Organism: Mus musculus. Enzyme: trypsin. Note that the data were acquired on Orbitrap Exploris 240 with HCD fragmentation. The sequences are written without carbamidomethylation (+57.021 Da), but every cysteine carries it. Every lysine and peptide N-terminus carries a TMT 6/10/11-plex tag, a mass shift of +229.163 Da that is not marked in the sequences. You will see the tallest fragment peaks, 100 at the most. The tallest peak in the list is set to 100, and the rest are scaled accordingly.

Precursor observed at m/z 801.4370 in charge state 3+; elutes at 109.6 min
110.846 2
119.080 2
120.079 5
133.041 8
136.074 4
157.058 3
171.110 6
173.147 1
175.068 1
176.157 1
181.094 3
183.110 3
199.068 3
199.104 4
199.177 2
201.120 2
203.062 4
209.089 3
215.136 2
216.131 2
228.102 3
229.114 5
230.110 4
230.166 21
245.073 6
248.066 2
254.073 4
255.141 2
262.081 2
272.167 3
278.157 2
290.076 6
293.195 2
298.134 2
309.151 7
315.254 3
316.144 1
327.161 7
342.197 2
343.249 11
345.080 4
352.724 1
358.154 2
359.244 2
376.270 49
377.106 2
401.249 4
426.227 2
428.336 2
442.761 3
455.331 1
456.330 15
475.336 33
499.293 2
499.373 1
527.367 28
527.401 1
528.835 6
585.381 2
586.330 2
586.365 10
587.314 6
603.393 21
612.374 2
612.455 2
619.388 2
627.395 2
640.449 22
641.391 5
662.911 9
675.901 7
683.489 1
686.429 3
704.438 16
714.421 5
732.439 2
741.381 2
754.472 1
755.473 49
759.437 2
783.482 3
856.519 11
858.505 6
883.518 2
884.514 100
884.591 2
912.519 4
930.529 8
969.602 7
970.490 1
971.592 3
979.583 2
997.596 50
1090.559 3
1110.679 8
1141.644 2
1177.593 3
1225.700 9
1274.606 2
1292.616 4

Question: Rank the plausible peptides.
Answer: LLALDELIDSCEPTQVK
Probability: 99%

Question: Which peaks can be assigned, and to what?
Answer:
133.04,immonium C(cam)
171.11,int. PT-CO
175.07,int. DS-CO
181.09,int. PT-H2O
199.10,int. PT
201.12,int. LD-CO
203.06,int. DS
229.11,int. LD
230.11,int. TQ
230.17,tag ion
245.07,int. DE
248.07,int. SC
262.08,int. CE-CO
290.08,int. CE
298.13,int. IDS-H2O
309.15,int. PTQ-H2O
315.25,a1
316.14,int. IDS
327.16,int. PTQ
342.20,int. LID
343.25,b1
352.72,y4(2+)
358.15,int. LDE
359.24,y1-NH3
376.27,y1
377.11,int. SCE
401.25,y5(2+)
426.23,int. PTQV
428.34,a2
456.33,b2
475.34,y2
499.37,a3
527.37,b3
585.38,y3-H2O
586.37,y3-NH3
603.39,y3
612.46,a4
640.45,b4
686.43,y4-H2O
704.44,y4
755.47,b5
783.48,y5-H2O
856.52,a6
884.51,b6
912.52,y6-H2O
930.53,y6
969.60,a7
979.58,b7-H2O
997.60,b7
1090.56,y7
1110.68,b8
1177.59,y8
1225.70,b9
1274.61,y9-H2O
1292.62,y9

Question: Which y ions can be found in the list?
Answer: y1, y2, y3, y4, y5, y6, y7, y8 and y9.

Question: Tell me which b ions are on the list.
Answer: b1, b2, b3, b4, b5, b6, b7, b8 and b9.

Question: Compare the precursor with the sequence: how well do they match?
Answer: The mass error is -12.0 ppm, as the calculated m/z is 801.4466.